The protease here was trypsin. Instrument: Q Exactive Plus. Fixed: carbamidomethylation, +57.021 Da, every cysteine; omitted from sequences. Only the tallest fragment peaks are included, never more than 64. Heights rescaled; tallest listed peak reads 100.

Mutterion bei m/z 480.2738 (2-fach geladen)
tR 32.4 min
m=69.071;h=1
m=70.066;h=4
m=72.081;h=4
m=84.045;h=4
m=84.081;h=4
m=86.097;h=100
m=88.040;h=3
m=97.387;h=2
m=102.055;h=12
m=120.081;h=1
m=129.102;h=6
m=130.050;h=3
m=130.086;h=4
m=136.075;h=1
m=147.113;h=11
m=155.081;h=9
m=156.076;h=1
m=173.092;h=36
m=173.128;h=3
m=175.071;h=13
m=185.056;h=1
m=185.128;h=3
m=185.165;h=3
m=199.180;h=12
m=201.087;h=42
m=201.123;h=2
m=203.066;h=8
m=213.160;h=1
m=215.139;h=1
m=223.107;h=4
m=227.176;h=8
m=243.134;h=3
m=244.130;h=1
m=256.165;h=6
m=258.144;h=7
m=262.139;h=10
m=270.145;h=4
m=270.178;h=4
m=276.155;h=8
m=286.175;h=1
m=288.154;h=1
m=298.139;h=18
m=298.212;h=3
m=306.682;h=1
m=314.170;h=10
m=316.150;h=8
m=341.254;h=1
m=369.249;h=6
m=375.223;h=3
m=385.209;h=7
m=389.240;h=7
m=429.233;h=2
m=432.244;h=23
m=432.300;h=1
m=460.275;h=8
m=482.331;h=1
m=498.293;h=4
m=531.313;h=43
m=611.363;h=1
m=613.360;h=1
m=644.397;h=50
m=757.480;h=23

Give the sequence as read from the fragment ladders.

A precursor at m/z 480.2738 with charge 2+ means a neutral mass of 958.533 Da.

Start at 19.018 (water plus a proton) and follow the y series from the C-terminus:
y1 147.113: +128.095 = K
y2 262.139: +115.026 = D
y3 375.223: +113.084 = L/I
y4 432.244: +57.021 = G
y5 531.313: +99.069 = V
y6 644.397: +113.084 = L/I
y7 757.480: +113.083 = L/I
From the end of the y ladder to the whole peptide (MH+): 202.06 = a mass that would fit A + M, or D + S

Start at 1.007 (a proton) and follow the b series from the N-terminus:
b2 203.066: +202.059 = a mass that would fit A + M, or D + S
b3 316.150: +113.084 = L/I
b4 429.233: +113.083 = L/I

Sequence with mass gaps: (202.059 Da)LLVGLDK. Mass does not tell L from I, so L stands for either.

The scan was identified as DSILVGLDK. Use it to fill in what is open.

202.059 = DS (calculated 202.059)
Its calculated mass is 958.534 Da, and the precursor gives 958.533.

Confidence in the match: confident, 99%
Fragment annotation: 72.081: immonium V; 84.081: immonium K-NH3; 86.097: immonium L/I; 88.040: a1; 129.102: y1-H2O; 130.086: y1-NH3; 147.113: y1; 173.128: internal-SI-CO; 175.071: a2; 185.056: b2-H2O; 185.165: internal-LV-CO; 199.180: internal-IL-CO; 201.123: internal-SI; 203.066: b2; 213.160: internal-LV; 227.176: internal-IL; 244.130: y2-H2O; 262.139: y2; 288.154: a3; 298.139: b3-H2O; 316.150: b3; 375.223: y3; 385.209: internal-VGLD; 429.233: b4; 432.244: y4; 531.313: y5; 644.397: y6; 757.480: y7